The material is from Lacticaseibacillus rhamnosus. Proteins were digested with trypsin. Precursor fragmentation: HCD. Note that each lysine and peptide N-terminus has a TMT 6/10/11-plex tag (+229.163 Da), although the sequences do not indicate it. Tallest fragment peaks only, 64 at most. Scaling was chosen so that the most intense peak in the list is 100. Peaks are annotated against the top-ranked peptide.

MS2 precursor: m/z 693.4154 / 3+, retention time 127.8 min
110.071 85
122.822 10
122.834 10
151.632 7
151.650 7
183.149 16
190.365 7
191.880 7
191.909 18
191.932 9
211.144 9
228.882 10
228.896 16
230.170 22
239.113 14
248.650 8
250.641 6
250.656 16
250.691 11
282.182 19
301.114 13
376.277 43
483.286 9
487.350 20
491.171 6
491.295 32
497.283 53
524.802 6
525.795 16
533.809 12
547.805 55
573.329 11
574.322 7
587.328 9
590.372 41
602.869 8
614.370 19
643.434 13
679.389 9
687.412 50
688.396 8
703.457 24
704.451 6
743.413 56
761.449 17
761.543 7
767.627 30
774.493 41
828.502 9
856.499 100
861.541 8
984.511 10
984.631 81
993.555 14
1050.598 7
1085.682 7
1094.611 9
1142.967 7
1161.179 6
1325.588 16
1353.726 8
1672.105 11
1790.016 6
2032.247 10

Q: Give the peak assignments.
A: 376.277 -> y1 +K, 590.372 -> y3 +VD, 703.457 -> y4 +I, 774.493 -> y5 +A, 984.631 -> y7 +PI, 1085.682 -> y8 +T, 614.370 -> b4, 743.413 -> b5 +E, 856.499 -> b6 +L, 993.555 -> b7 +H, 497.283 -> b7++, 1094.611 -> b8 +T, 547.805 -> b8++, 688.396 -> b11++ +PIA, 602.869 -> y9-H2O++, 587.328 -> b9-H2O++, 679.389 -> b11-H2O++, 828.502 -> a6, 687.412 -> precursor-H2O+++, 183.149 -> internal-PI-CO, 211.144 -> internal-PI, 239.113 -> internal-HT, 282.182 -> internal-PIA, 110.071 -> imm H, 230.170 -> intact tag

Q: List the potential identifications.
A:
1. ALAEELHTPIAIVDK (prob. 0.99)

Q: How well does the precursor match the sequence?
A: The theoretical value, m/z 693.4136, yields a relative error of +2.6 ppm.

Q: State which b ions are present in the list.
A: b4, b5, b6, b7, b8 and b11.

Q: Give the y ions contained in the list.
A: y1, y3, y4, y5, y7 and y8.

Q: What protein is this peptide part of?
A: Ribose-phosphate pyrophosphokinase (HWN39_10880, A0A7Y7QGY8), residues 179 to 193 (not unique: other genes encoding it, 1).